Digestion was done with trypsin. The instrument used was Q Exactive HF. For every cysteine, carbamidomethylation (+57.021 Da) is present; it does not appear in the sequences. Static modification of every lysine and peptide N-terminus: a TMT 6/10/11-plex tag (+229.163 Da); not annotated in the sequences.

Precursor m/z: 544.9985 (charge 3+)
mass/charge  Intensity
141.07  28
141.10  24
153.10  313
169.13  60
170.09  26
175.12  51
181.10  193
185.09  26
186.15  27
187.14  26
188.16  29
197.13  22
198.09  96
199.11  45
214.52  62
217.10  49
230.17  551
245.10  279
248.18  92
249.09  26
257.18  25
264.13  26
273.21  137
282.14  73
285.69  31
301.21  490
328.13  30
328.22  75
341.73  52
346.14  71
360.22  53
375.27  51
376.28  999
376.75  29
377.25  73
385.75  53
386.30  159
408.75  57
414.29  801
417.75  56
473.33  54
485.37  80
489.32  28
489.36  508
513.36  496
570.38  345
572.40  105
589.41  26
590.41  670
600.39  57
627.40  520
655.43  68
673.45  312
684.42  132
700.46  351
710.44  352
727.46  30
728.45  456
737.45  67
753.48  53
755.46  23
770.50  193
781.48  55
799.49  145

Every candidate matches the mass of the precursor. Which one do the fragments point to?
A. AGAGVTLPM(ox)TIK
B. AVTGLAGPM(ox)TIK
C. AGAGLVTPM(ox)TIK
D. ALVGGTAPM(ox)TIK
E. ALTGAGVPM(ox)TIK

D

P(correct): 99%
Fragment assignments:
217.10	PM(ox)-28 internal
230.17	intact tag
245.10	PM(ox) internal
249.09	M(ox)T internal
273.21	a(1)
301.21	b(1)
328.13	PM(ox)T-18 internal
346.14	PM(ox)T internal
360.22	y(4)-18^2
376.28	y(1)
385.75	y(5)-64^2
386.30	a(2)
408.75	y(5)-18^2
414.29	b(2)
417.75	y(5)^2
485.37	a(3)
489.36	y(2)
513.36	b(3)
570.38	b(4)
572.40	y(3)-18
590.41	y(3)
627.40	b(5)
673.45	y(4)-64
700.46	a(6)
710.44	b(6)-18
728.45	b(6)
737.45	y(4)
770.50	y(5)-64
781.48	b(7)-18
799.49	b(7)